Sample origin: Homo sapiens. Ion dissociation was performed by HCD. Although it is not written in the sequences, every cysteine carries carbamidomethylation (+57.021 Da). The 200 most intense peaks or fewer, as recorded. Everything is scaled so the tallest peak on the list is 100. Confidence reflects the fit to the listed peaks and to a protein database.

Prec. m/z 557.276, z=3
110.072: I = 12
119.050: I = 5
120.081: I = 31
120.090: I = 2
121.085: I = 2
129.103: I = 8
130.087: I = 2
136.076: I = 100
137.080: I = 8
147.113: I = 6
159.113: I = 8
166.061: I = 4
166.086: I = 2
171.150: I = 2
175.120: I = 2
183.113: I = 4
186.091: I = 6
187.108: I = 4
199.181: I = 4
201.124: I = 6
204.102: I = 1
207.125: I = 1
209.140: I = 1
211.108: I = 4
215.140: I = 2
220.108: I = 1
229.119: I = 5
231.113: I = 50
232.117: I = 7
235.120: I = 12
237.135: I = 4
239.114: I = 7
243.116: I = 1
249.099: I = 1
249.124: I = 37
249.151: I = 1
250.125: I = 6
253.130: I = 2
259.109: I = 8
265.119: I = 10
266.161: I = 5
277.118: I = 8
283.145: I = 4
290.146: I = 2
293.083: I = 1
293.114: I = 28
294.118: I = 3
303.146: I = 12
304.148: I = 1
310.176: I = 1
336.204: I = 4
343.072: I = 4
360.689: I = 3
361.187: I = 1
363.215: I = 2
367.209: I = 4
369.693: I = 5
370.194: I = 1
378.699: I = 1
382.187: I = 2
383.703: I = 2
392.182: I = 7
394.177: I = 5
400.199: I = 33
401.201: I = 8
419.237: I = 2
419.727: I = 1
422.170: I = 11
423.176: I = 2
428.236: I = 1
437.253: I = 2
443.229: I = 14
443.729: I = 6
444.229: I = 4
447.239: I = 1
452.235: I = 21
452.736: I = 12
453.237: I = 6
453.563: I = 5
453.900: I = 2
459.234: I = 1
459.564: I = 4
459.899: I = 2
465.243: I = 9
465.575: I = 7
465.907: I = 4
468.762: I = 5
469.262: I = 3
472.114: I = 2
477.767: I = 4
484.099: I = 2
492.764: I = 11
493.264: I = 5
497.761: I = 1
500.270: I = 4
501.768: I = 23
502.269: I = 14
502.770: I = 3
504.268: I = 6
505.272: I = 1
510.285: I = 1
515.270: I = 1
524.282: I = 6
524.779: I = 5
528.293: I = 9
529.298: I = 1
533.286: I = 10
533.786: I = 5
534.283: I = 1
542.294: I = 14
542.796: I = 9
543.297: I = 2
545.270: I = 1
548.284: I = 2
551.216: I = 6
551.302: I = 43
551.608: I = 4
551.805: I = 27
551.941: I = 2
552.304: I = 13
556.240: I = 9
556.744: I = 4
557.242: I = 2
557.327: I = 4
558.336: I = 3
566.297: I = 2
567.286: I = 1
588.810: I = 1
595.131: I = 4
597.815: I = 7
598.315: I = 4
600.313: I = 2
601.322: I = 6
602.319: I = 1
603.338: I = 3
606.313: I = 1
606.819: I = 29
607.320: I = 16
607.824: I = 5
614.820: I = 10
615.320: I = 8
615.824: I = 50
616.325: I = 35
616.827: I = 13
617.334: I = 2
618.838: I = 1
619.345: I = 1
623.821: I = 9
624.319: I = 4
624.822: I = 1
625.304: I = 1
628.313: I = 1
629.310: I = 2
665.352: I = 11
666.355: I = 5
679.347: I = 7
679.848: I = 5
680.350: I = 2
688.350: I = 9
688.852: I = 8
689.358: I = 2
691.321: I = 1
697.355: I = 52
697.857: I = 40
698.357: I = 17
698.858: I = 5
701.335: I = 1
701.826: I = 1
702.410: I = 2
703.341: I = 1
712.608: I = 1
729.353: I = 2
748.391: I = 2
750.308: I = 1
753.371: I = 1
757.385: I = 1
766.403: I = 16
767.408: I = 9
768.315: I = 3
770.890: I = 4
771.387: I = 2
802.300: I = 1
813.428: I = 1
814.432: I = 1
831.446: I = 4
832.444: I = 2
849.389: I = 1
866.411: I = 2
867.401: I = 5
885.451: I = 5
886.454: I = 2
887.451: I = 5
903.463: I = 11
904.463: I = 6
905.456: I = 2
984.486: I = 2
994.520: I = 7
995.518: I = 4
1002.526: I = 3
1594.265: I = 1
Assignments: 166.086 y1 +F, 303.146 y2 +H, 400.199 y3 +P, 528.293 y4 +K, 665.352 y5 +H, 766.403 y6 +T, 383.703 y6 2+, 903.463 y7 +H, 452.235 y7 2+, 1002.526 y8 +V, 501.768 y8 2+, 551.302 y9 2+ +V, 615.824 y10 2+ +Q(+0.98), 697.355 y11 2+ +Y, 770.890 y12 2+ +F, 277.118 b2 +EF, 382.187 y3-H2O, 510.285 y4-H2O, 748.391 y6-H2O, 885.451 y7-H2O, 443.229 y7-H2O 2+, 492.764 y8-H2O 2+, 542.294 y9-H2O 2+, 606.819 y10-H2O 2+, 688.350 y11-H2O 2+, 259.109 b2-H2O, 422.170 b3-H2O, 551.216 b4-H2O, 249.124 a2, 201.124 internal Q(+0.98)V-CO, 207.125 internal PH-CO, 209.140 internal VH-CO, 229.119 internal Q(+0.98)V, 235.120 internal PH, 237.135 internal VH, 239.114 internal HT, 265.119 internal YQ(+0.98)-CO, 266.161 internal HK, 293.114 internal YQ(+0.98), 336.204 internal VVH, 363.215 internal HKP, 367.209 internal THK, 392.182 internal YQ(+0.98)V, 437.253 internal VVHT, 465.243 internal Q(+0.98)VVH, 500.270 internal HKPH, 504.268 internal HTHK, 110.072 H immonium, 120.081 F immonium, 136.076 Y immonium, 121.085 F immonium isotope, 137.080 Y immonium isotope, 250.125 a2 isotope, 294.118 internal YQ(+0.98) isotope, 304.148 y2 isotope, 401.201 y3 isotope, 423.176 b3-H2O isotope, 443.729 y7-H2O 2+ isotope, 444.229 y7-H2O 2+ 2nd isotope, 452.736 y7 2+ isotope, 453.237 y7 2+ 2nd isotope, 493.264 y8-H2O 2+ isotope, 502.269 y8 2+ isotope, 502.770 y8 2+ 2nd isotope, 505.272 internal HTHK isotope, 529.298 y4 isotope, 542.796 y9-H2O 2+ isotope, 543.297 y9-H2O 2+ 2nd isotope, 551.805 y9 2+ isotope, 552.304 y9 2+ 2nd isotope, 607.320 y10-H2O 2+ isotope, 607.824 y10-H2O 2+ 2nd isotope, 616.325 y10 2+ isotope, 616.827 y10 2+ 2nd isotope, 617.334 y10 2+ 3rd isotope, 666.355 y5 isotope, 688.852 y11-H2O 2+ isotope, 689.358 y11-H2O 2+ 2nd isotope, 697.857 y11 2+ isotope, 698.357 y11 2+ 2nd isotope, 698.858 y11 2+ 3rd isotope, 767.408 y6 isotope, 771.387 y12 2+ isotope, 886.454 y7-H2O isotope, 904.463 y7 isotope
Candidate peptides:
  EFYQ(+0.98)VVHTHKPHF	99%
Modifications: deamidation on Q4; Calculated mass: 1668.8049 Da; Explained intensity: 72%; Backbone bonds with an ion: 12 of 12; Source protein: Inositol polyphosphate-5-phosphatase A (INPP5A, Q14642); Taxon: Homo sapiens; Observed mass: 1668.806 Da; Residues whose order the peaks leave open: none